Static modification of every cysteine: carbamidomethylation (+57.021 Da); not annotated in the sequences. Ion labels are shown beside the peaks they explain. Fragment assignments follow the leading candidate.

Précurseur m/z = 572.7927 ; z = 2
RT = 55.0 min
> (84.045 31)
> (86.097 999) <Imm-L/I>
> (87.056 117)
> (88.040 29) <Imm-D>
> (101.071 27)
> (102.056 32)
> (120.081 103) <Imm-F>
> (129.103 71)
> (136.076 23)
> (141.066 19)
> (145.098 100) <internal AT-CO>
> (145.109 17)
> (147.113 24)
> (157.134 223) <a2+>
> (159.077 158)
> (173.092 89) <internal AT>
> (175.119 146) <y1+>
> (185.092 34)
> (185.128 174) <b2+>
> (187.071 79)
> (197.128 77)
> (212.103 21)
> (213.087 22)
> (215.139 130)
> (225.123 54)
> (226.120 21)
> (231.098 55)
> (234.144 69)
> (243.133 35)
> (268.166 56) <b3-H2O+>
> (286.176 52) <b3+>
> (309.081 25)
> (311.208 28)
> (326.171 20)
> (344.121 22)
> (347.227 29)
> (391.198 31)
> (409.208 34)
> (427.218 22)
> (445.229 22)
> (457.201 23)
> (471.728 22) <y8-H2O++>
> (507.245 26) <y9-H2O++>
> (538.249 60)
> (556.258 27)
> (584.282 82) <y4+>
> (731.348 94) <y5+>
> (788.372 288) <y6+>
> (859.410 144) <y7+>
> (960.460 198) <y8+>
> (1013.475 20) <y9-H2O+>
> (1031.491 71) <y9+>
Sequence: LATAGFFFDR (prob. 99%)
Chemical formula: C55H77N13O14
Monoisotopic mass: 1143.5713 Da
Error: -0.4 ppm
Matched intensity: 67%
Bond coverage: 7 of 9
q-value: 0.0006
Precursor neutral mass: 1143.571 Da

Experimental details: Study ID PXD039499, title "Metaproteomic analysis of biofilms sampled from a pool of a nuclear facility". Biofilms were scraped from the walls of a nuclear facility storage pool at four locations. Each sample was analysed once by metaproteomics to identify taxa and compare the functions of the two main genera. Conditions of this sample: organism: biofilm bacterial community (Sphingomonas, Caulobacter, Acidovorax); material: biofilm scraped from pool wall; setting: storage pool for radioactive materials in a nuclear facility. The proteins underwent trypsin digestion. The instrument was Q Exactive HF.